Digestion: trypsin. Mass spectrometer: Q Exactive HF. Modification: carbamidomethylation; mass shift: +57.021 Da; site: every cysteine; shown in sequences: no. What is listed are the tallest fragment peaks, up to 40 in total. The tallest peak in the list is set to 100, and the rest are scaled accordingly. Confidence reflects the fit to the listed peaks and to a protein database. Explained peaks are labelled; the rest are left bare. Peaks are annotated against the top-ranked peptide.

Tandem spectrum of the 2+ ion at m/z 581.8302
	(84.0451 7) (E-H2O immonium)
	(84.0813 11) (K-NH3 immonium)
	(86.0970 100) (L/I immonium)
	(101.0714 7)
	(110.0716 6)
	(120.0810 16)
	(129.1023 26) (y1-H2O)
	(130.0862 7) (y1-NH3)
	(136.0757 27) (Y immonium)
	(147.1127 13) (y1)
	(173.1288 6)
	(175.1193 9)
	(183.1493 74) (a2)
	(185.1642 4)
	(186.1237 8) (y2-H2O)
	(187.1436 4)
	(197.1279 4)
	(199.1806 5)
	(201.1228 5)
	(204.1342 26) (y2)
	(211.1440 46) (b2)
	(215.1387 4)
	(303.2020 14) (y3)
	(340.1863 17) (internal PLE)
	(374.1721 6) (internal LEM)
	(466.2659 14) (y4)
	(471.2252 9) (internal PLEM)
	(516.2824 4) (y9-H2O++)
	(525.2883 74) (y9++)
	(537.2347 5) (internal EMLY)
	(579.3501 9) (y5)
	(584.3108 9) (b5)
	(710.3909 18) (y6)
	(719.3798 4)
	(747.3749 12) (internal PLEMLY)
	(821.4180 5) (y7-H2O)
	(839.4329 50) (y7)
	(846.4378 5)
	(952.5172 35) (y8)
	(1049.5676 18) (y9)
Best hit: IPLEMLYVGK, uncertain, 50%; else LPLEMIYVGK, uncertain, 50%
These differ only by I and L, which have the same mass.